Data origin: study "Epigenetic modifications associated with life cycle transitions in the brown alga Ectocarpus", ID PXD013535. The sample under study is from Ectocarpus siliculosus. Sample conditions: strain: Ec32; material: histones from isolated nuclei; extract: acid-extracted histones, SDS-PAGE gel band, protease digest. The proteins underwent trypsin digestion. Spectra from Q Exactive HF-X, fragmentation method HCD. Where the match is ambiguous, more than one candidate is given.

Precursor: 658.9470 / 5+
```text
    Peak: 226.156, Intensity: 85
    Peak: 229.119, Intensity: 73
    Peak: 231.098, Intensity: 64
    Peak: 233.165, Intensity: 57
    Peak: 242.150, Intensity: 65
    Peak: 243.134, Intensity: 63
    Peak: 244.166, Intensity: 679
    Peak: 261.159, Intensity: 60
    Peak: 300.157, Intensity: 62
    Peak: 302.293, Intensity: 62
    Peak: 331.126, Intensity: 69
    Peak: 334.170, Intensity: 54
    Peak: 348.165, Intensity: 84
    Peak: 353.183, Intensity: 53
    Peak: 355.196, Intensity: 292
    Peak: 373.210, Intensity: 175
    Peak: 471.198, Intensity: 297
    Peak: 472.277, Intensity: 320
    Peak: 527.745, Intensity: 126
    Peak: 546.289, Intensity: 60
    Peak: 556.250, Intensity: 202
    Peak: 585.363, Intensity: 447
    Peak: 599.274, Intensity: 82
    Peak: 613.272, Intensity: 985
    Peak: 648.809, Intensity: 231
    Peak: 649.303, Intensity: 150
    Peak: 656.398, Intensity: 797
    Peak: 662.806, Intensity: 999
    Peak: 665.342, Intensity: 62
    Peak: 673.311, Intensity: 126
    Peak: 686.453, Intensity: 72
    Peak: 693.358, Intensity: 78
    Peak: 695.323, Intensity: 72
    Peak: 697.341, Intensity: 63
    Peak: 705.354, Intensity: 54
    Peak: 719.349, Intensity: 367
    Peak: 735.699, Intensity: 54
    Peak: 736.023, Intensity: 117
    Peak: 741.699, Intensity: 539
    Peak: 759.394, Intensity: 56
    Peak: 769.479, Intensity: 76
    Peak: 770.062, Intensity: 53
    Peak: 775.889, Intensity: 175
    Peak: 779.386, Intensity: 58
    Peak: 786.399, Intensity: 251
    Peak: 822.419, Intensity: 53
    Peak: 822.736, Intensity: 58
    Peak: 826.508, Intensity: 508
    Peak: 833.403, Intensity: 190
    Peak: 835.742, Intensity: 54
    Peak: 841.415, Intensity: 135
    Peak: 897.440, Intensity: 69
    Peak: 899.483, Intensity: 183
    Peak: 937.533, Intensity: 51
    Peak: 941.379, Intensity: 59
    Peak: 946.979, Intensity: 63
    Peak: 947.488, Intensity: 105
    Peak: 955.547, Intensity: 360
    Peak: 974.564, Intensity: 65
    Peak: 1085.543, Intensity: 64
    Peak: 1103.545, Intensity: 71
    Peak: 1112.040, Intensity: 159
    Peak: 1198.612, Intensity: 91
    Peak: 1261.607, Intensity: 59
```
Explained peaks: 226.156 [y2-H2O], 229.119 [int(DL)], 242.150 [int(GLA)], 243.134 [int(LE)], 244.166 [y2], 300.157 [int(LEG)], 331.126 [int(TND)], 348.165 [b6 2+], 355.196 [y3-H2O], 373.210 [y3], 471.198 [b8 2+], 472.277 [y4], 527.745 [b9 2+], 556.250 [b10 2+], 585.363 [y5], 613.272 [b11 2+], 656.398 [y6], 662.806 [b12 2+], 665.342 [b18 3+], 695.323 [b6], 719.349 [b13 2+], 741.699 [b20 3+], 769.479 [y7], 775.889 [b14 2+], 779.386 [b21 3+], 826.508 [y8], 833.403 [b15 2+], 841.415 [b23 3+], 937.533 [y9-H2O], 946.979 [b17 2+], 947.488 [b17 2+ isotope], 955.547 [y9], 1112.040 [b20 2+], 1261.607 [b23 2+]
Assignment: GREQSHMDLGNVLLDKVTNDLEGLALVEPK
Match probability: 0.99
Lower-ranked matches: none
PTMs: none
Elemental formula: C141H236N40O48S
Theoretical neutral mass: 3289.6976 Da
Explained intensity: 77%
Bonds covered: 20 of 29
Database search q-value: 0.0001
Protein match: Translation initiation factor IF-3 (Esi_0070_0072, D8LS76)
Residues: 242-271
Organism: Ectocarpus siliculosus
Residues the ladder does not order: G1-H6, M7-D8, K16-V17, N19-D20, P29-K30